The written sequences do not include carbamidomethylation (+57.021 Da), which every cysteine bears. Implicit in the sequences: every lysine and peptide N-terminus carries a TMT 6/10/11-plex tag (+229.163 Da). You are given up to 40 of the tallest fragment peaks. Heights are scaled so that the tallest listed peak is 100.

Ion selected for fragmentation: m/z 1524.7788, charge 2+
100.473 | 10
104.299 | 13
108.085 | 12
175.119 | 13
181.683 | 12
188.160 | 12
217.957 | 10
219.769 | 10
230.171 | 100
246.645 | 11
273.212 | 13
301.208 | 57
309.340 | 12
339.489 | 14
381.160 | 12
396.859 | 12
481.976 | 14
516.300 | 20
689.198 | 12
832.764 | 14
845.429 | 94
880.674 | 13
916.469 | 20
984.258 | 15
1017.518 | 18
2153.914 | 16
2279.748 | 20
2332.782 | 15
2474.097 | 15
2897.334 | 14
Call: ATNGSGQATSTAELLVTAETAPPNFSQR
ID confidence: 60%
Close rivals: none found
Measured neutral mass: 3047.543 Da
Labelled peaks:
mz,ion
175.12,y1
230.17,intact tag
273.21,a1
301.21,b1
516.30,b3
845.43,b7
916.47,b8
1017.52,b9

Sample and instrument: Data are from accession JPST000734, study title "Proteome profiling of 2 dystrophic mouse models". The sample was sourced from Mus musculus. Conditions of this sample: strain: C57BL/6 background; material: tibialis anterior muscle; health: mixed: healthy and Duchenne muscular dystrophy models; time: 80 weeks of age; multiplexed genotypes: wild type, mdx, mdx52 (3 mice each); fraction: IEF fraction 51. Proteins were subjected to digestion with trypsin. Precursors were fragmented using HCD; instrument: Q Exactive.